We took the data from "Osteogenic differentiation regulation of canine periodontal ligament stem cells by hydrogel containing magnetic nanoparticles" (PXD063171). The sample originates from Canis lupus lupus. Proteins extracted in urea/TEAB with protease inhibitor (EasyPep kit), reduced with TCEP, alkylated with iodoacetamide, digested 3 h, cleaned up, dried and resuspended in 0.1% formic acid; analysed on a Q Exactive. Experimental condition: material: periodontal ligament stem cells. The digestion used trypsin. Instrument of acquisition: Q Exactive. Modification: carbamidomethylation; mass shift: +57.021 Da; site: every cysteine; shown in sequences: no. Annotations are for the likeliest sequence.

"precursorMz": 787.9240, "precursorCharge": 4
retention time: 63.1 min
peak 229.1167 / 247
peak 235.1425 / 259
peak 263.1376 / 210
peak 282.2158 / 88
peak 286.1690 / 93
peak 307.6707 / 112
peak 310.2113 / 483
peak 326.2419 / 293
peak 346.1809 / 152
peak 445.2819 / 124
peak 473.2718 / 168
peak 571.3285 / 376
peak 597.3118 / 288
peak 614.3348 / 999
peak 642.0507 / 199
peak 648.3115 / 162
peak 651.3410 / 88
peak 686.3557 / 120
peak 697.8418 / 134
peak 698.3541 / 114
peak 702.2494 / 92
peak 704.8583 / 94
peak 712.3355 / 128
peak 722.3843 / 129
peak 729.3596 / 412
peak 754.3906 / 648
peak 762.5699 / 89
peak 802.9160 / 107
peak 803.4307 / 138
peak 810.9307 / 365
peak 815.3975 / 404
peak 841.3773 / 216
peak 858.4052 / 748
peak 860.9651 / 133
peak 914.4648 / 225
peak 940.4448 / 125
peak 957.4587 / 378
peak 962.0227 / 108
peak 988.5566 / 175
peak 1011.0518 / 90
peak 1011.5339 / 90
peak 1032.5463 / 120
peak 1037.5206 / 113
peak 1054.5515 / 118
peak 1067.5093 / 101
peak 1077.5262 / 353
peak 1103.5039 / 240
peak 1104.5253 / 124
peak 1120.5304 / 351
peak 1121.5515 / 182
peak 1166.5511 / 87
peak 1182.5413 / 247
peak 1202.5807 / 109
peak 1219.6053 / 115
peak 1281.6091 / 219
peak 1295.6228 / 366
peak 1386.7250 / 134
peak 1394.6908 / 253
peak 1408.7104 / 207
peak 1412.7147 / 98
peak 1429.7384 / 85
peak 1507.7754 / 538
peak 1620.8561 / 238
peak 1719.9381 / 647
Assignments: y3 at 346.18, y5 at 614.33, y5^2+ at 307.67, y6 at 729.36, y7 at 858.41, y9 at 1120.53, y10 at 1219.61, y12 at 1429.74, b3 at 326.24, b9 at 1054.55, b13 at 1507.78, b13^2+ at 754.39, b14 at 1620.86, b14^2+ at 810.93, b15 at 1719.94, y5-NH3 at 597.31, y6-NH3 at 712.34, y7-NH3 at 841.38, y8-NH3 at 940.44, y9-NH3 at 1103.50, y10-NH3 at 1202.58, y12-NH3 at 1412.71, int(LD) at 229.12, int(VY-CO) at 235.14, int(VY) at 263.14, int(LVP) at 310.21, int(PLVY) at 473.27
Best hit: IVLLDESFHPLNELVPLVYVEDPK(carb)GNR (40%)